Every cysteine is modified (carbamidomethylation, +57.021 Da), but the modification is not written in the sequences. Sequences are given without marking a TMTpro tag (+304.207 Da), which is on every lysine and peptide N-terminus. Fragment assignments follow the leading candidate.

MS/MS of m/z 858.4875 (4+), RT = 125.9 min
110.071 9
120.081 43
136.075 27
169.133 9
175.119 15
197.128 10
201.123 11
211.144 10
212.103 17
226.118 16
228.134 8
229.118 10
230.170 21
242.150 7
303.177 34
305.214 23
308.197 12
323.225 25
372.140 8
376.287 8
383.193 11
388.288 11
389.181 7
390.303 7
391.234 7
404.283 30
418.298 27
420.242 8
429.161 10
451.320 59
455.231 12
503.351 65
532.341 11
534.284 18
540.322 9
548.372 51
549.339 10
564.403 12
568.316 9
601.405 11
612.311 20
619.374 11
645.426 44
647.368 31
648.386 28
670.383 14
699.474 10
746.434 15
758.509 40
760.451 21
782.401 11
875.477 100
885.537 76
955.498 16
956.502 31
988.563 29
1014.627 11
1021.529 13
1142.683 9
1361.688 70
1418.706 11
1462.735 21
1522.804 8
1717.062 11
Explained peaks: 120.081 immonium F, 175.119 y(1), 303.177 y(2), 305.214 intact tag, 308.197 internal-LPP, 390.303 a(1), 418.298 b(1), 455.231 internal-PPLM[+15.9949], 532.341 b(2), 568.316 internal-PPLM[+15.9949]I, 612.311 y(5), 645.426 b(3), 758.509 b(4), 955.498 y(8), 1014.627 b(6), 1142.683 b(7), 1522.804 y(13)
Proposed peptide: INLLQQQIQVQGQLPPLM[+15.9949]IPVFPPDQR
Confidence: probable
Also possible: -
Intensity explained: 25% | Cleavages seen: 11 of 26 | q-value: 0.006

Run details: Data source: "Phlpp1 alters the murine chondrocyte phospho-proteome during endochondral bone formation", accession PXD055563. Sample source (organism): Mus musculus. The sample: material: chondrocytes; extract: total protein (unenriched); fraction: 08. Peptides were generated by digestion with trypsin. Instrument = Orbitrap Fusion Lumos.